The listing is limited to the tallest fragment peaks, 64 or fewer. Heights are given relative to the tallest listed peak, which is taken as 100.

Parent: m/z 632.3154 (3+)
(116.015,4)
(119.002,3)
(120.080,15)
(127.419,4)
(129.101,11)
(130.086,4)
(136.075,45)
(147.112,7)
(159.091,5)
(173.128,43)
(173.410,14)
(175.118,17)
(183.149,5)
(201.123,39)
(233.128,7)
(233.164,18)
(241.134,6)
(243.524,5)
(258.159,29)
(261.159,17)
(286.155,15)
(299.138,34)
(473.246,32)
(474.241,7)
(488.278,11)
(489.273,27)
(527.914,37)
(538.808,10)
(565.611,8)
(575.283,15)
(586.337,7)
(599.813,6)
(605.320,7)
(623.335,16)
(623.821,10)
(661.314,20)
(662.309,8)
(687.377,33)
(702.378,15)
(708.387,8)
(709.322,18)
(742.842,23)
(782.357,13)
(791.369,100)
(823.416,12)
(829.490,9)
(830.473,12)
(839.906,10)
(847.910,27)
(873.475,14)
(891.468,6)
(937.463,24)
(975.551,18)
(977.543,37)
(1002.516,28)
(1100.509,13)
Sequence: SILPYGDSMDRIEKDR, 0.90
Elemental formula: C80H131N23O28S
Monoisotopic mass: 1893.9255 Da
Share of listed intensity explained: 39%
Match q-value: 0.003
Source protein: Collagen alpha-1(XVII) chain (COL17A1, Q9UMD9)
Observed mass: 1893.924 Da
Ion assignments: 136.08 imm(Y), 173.13 a2, 175.12 y1, 201.12 b2, 527.91 y13^3+, 565.61 y14^3+, 575.28 y9^2+, 661.31 y11^2+, 742.84 y12^2+, 782.36 y13-H2O^2+, 791.37 y13^2+, 847.91 y14^2+

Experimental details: Species of origin: Homo sapiens. Sample details: strain: HaCaT; material: keratinocyte cell lysate; medium: DMEM with 10% fetal bovine serum. The digestion used trypsin. Spectra were recorded on Orbitrap Fusion using HCD fragmentation.